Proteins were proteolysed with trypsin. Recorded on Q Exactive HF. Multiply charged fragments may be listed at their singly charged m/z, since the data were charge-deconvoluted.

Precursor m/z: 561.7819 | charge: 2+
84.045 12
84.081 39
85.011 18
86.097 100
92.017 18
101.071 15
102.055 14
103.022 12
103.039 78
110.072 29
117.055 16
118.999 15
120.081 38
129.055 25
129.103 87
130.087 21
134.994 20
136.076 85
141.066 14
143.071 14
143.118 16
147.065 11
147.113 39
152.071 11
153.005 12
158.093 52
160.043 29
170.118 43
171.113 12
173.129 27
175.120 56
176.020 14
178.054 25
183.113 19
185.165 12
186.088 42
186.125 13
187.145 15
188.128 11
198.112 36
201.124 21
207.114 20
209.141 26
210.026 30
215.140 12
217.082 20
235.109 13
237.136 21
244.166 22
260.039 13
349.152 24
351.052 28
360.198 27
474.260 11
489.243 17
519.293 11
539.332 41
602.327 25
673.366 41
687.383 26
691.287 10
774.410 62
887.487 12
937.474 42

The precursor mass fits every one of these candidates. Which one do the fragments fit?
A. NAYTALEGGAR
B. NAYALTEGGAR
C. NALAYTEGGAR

Selected: A, NAYTALEGGAR. Counting the matched b and y ions gives 9 for A, 7 for B and 5 for C.

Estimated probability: 99%
Interpreted peaks: 175.120 (y1) | 360.198 (y4) | 489.243 (y5) | 602.327 (y6) | 673.366 (y7) | 774.410 (y8) | 937.474 (y9) | 186.088 (b2) | 349.152 (b3) | 158.093 (a2) | 84.045 (immonium E-H2O) | 86.097 (immonium L/I) | 102.055 (immonium E) | 136.076 (immonium Y)